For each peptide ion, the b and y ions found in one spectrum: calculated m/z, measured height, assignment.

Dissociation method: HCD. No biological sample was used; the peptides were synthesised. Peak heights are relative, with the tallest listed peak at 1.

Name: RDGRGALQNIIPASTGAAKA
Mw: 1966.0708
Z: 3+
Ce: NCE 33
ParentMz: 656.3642
x: [218.150, 272.135, 289.187, 360.224, 417.246, 427.733, 484.755, 485.258, 518.293, 541.297, 597.839, 605.325, 646.365, 681.884, 725.400, 726.401, 773.415, 775.924, 804.434, 839.953, 875.471, 886.499]
RelativeIntensity: [0.511, 0.192, 0.170, 0.043, 0.064, 0.021, 0.128, 0.106, 0.021, 0.383, 1.000, 0.021, 0.043, 0.298, 0.213, 0.043, 0.192, 0.085, 0.575, 0.958, 0.958, 0.043]
ann: ["y2", "b2", "y3", "y4", "y5", "b8++", "b9++", "b4", "y6", "b10++", "b11++", "y7", "b12++", "b13++", "b14++", "b7", "y9", "b15++", "b16++", "b17++", "b18++", "y10"]

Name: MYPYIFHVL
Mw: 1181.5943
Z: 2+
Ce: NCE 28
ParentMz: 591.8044
x: [132.102, 231.170, 295.111, 368.229, 444.753, 515.298, 526.284, 628.382, 791.445, 888.498, 1051.561]
RelativeIntensity: [0.010, 0.040, 0.190, 0.100, 1.000, 0.100, 0.050, 0.130, 0.140, 0.670, 0.040]
ann: ["y1", "y2", "b2", "y3", "y7++", "y4", "y8++", "y5", "y6", "y7", "y8"]

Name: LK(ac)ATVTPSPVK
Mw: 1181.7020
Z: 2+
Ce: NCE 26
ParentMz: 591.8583
x: [147.113, 284.197, 343.234, 355.234, 456.282, 527.319, 535.316, 628.366, 656.398, 727.435, 828.483, 899.520, 1069.625]
RelativeIntensity: [0.020, 0.470, 0.040, 0.140, 0.030, 0.120, 0.150, 0.140, 0.020, 0.090, 0.320, 1.000, 0.030]
ann: ["y1", "b2", "y3", "b3", "b4", "y5", "y10++", "y6", "b6", "y7", "y8", "y9", "y10"]

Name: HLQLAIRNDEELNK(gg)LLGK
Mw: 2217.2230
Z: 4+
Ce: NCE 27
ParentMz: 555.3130
x: [147.113, 204.134, 251.150, 282.169, 317.218, 336.724, 379.209, 393.745, 416.761, 430.302, 440.562, 450.287, 473.783, 492.293, 514.809, 531.296, 563.330, 579.330, 595.817, 596.983, 634.678, 660.339, 672.440, 691.380, 693.865, 716.881, 773.902, 786.483, 863.976, 894.971, 899.567, 920.518, 951.513, 1028.610]
RelativeIntensity: [0.090, 0.510, 0.140, 0.020, 0.290, 0.030, 0.040, 0.060, 0.020, 0.300, 0.010, 0.080, 0.010, 0.050, 0.210, 0.150, 0.040, 0.010, 0.350, 0.150, 0.090, 1.000, 0.120, 0.030, 0.020, 0.270, 0.150, 0.250, 0.020, 0.040, 0.040, 0.020, 0.020, 0.020]
ann: ["y1", "y2", "b2", "b5++", "y3", "y5++", "b3", "y6++", "b7++", "y4", "b11+++", "y7++", "b8++", "b4", "y8++", "b9++", "b5", "y9++", "b10++", "b14+++", "b15+++", "b11++", "y5", "b17+++", "y11++", "b12++", "b13++", "y6", "y14++", "b14++", "y7", "y15++", "b15++", "y8"]

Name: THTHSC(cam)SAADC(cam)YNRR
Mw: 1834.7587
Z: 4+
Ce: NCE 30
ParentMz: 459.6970
x: [175.119, 239.114, 282.630, 340.162, 362.645, 384.682, 406.161, 424.845, 441.680, 442.196, 477.220, 477.714, 499.542, 513.233, 533.225, 534.712, 556.749, 564.253, 578.911, 636.764, 680.280, 748.810]
RelativeIntensity: [0.080, 0.470, 0.070, 0.050, 0.050, 0.570, 0.030, 0.030, 0.030, 0.110, 0.090, 0.300, 0.060, 0.370, 0.170, 0.060, 1.000, 0.030, 0.070, 0.370, 0.430, 0.070]
ann: ["y1", "b2", "b5++", "b3", "b6++", "y5++", "b7++", "y10+++", "b8++", "y6++", "b4", "y7++", "y12+++", "y8++", "y13+++", "b10++", "y9++", "b5", "y14+++", "y10++", "y11++", "y12++"]

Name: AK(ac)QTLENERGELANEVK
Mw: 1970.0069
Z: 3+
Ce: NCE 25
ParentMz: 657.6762
x: [147.113, 242.150, 246.181, 370.208, 471.256, 584.340, 629.823, 673.388, 694.344, 750.886, 801.410, 863.424, 865.439]
RelativeIntensity: [0.010, 0.270, 0.020, 0.050, 0.020, 0.010, 0.050, 0.010, 0.120, 0.110, 0.420, 0.020, 1.000]
ann: ["y1", "b2", "y2", "b3", "b4", "b5", "y11++", "y6", "y12++", "y13++", "y14++", "b15++", "y15++"]

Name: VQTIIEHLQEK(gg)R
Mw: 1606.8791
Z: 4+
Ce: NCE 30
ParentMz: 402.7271
x: [175.119, 228.134, 329.182, 394.225, 417.257, 462.754, 478.596, 527.275, 546.299, 583.817, 640.359, 674.358, 690.883, 717.391, 787.442, 924.501, 1053.544]
RelativeIntensity: [0.280, 0.350, 0.120, 0.030, 0.200, 0.840, 0.190, 0.360, 0.280, 1.000, 0.280, 0.620, 0.040, 0.030, 0.530, 0.180, 0.080]
ann: ["y1", "b2", "b3", "y5++", "y2", "y6++", "b11+++", "y7++", "y3", "y8++", "y9++", "y4", "y10++", "b11++", "y5", "y6", "y7"]

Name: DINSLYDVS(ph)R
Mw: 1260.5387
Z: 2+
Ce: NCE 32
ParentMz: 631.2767
x: [175.119, 229.118, 342.117, 343.161, 430.193, 556.213, 719.276, 832.360, 919.392, 1033.435]
RelativeIntensity: [0.420, 1.000, 0.120, 0.480, 0.480, 0.190, 0.690, 0.310, 0.470, 0.400]
ann: ["y1", "b2", "y2", "b3", "b4", "y4", "y5", "y6", "y7", "y8"]

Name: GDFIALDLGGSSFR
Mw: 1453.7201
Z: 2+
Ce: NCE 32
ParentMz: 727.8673
x: [173.056, 175.119, 320.124, 322.187, 409.219, 433.208, 476.248, 496.251, 504.245, 553.273, 610.294, 617.329, 723.378, 732.356, 838.405, 951.489, 1022.527, 1135.611]
RelativeIntensity: [0.020, 0.070, 0.630, 0.030, 0.050, 0.130, 0.120, 0.060, 0.180, 0.190, 0.620, 0.040, 0.530, 0.040, 0.730, 0.650, 1.000, 0.100]
ann: ["b2", "y1", "b3", "y2", "y3", "b4", "y9++", "y4", "b5", "y5", "y6", "b6", "y7", "b7", "y8", "y9", "y10", "y11"]

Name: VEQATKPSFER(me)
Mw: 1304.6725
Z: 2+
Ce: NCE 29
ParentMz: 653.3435
x: [189.135, 229.118, 318.177, 357.177, 428.214, 439.740, 465.246, 475.259, 529.262, 539.288, 552.278, 603.809, 649.330, 657.357, 777.425, 878.473, 949.510, 1077.569, 1117.552]
RelativeIntensity: [0.090, 0.150, 0.010, 0.210, 0.130, 0.020, 0.010, 0.070, 0.090, 0.540, 0.020, 0.270, 1.000, 0.020, 0.250, 0.430, 0.320, 0.170, 0.030]
ann: ["y1", "b2", "y2", "b3", "b4", "y7++", "y3", "y8++", "b5", "y9++", "y4", "y10++", "y5", "b6", "y6", "y7", "y8", "y9", "b10"]